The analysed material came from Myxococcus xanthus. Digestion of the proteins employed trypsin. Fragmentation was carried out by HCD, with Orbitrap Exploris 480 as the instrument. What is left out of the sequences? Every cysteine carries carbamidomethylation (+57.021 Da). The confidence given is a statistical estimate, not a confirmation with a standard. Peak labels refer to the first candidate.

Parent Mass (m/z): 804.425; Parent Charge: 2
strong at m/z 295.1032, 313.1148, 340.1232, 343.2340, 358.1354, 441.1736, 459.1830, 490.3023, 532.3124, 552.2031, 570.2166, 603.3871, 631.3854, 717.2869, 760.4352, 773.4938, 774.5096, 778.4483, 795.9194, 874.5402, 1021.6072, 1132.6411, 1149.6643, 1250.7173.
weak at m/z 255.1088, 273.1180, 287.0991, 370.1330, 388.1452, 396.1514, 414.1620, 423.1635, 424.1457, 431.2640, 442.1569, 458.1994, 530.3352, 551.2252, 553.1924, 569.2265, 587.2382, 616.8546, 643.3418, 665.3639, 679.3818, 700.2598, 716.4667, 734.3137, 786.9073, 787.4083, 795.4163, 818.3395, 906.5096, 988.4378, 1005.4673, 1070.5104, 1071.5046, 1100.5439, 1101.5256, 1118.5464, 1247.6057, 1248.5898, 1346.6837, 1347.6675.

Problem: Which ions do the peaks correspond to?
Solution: internal GNT-H2O = 255.1088, internal GNT = 273.1180, internal DGN = 287.0991, b4-H2O = 340.1232, y3 = 343.2340, b4 = 358.1354, internal DGNT = 388.1452, internal GLLF = 431.2640, b5-H2O = 441.1736, b5-NH3 = 442.1569, b5 = 459.1830, y4 = 490.3023, b6-H2O = 569.2265, b6-NH3 = 570.2166, b6 = 587.2382, y5 = 603.3871, y11-H2O^2+ = 616.8546, y6 = 716.4667, b7-NH3 = 717.2869, b7 = 734.3137, y7 = 773.4938, precursor-H2O^2+ = 795.4163, precursor-NH3^2+ = 795.9194, y8 = 874.5402, b10-NH3 = 988.4378, b10 = 1005.4673, y9 = 1021.6072, b11-H2O = 1100.5439, b11-NH3 = 1101.5256, b11 = 1118.5464, y10-NH3 = 1132.6411, y10 = 1149.6643, b12-H2O = 1247.6057, b12-NH3 = 1248.5898, y11 = 1250.7173, b13-H2O = 1346.6837, b13-NH3 = 1347.6675

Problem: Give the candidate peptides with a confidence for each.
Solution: ADGNTQFTGLLFVPK, probability 98%